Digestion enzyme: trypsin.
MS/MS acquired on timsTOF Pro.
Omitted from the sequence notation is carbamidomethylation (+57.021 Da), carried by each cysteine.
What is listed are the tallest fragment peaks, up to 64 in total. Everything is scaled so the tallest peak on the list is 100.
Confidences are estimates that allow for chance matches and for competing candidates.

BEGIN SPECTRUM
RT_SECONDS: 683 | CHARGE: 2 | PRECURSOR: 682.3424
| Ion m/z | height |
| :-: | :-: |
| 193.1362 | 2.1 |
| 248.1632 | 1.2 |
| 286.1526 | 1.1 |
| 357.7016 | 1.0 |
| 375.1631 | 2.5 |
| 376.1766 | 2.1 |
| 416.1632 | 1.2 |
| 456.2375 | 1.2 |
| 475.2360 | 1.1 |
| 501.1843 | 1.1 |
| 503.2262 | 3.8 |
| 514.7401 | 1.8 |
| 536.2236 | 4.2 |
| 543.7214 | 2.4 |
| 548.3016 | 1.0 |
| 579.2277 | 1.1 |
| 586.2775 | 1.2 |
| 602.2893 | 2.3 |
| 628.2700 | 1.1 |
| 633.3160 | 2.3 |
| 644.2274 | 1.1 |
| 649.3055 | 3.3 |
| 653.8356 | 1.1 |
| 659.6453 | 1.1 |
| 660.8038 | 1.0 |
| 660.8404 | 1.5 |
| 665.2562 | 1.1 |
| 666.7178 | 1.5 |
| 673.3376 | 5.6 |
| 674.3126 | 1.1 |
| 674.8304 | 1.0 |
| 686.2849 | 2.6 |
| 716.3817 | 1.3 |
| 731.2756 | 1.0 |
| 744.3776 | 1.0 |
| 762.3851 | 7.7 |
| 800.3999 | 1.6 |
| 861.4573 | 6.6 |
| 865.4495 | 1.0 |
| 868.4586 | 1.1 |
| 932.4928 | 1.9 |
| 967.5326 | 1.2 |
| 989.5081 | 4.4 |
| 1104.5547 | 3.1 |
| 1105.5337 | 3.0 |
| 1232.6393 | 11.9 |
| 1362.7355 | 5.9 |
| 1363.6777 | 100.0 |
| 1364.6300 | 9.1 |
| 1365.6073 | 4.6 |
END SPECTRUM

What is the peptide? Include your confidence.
{"MKDGAVLINCSR": 0.99}

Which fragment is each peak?
536.2236 [y4] | 649.3055 [y5] | 762.3851 [y6] | 861.4573 [y7] | 932.4928 [y8] | 989.5081 [y9] | 1104.5547 [y10] | 1232.6393 [y11] | 375.1631 [b3] | 503.2262 [b5] | 602.2893 [b6] | 744.3776 [y6-H2O] | 586.2775 [b11-H2O++] | 673.3376 [precursor-H2O++] | 1363.6777 [precursor]

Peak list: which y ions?
y4, y5, y6, y7, y8, y9, y10 and y11.